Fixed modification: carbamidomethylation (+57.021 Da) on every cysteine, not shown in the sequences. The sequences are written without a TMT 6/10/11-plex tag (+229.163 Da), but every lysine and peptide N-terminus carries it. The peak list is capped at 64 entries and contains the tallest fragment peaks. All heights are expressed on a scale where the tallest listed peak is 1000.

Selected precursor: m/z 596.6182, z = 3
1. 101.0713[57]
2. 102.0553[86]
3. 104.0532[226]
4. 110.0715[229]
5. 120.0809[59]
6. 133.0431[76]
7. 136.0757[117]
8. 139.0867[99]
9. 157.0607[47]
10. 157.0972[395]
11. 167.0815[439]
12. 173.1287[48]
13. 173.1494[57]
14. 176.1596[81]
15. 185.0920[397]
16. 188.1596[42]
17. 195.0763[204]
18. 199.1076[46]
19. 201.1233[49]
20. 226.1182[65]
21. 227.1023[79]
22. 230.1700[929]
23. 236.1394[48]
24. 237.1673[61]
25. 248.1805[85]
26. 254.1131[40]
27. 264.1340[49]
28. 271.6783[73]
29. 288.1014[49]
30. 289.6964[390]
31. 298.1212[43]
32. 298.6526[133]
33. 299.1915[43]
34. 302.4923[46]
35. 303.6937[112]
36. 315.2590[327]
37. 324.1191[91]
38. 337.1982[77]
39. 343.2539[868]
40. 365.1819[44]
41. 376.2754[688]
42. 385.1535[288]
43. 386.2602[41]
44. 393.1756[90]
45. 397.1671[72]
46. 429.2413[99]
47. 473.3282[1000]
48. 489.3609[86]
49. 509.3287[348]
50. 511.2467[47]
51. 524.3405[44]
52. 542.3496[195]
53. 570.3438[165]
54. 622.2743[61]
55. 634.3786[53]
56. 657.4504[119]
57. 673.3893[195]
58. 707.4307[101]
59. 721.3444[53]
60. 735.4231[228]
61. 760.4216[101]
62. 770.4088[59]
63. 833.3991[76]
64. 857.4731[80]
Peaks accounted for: y1 376.2754 | y2 473.3282 | y2^2 237.1673 | b1 343.2539 | b5 833.3991 | y3-H3PO4 542.3496 | y3-H3PO4^2 271.6783 | y4-H3PO4 673.3893 | y4-H3PO4^2 337.1982 | y5-H3PO4 760.4216 | y6-H3PO4 857.4731 | y6-H3PO4^2 429.2413 | b3-H3PO4 509.3287 | b5-H3PO4 735.4231 | a1 315.2590 | internal PS-CO 157.0972 | internal PS-H2O 167.0815 | internal PS 185.0920 | internal PE-CO 199.1076 | internal PE 227.1023 | imm. E 102.0553 | imm. M 104.0532 | whole tag 230.1700
Assignment: LPS(+79.97)PEPSMS(+79.97)PK (very strong, 99%)
Modifications: phosphorylation on S3 and phosphorylation on S9
Precursor error: -3.1 ppm
Intensity explained: 66%
Measured neutral mass: 1786.833 Da
Residues the ladder does not order: P2-E5, P6-S9

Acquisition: Taxonomy: Homo sapiens. The sample: strain: MCF-7; material: cells; mixed conditions: estrogen; estrogen plus rapamycin. Instrument = Q Exactive.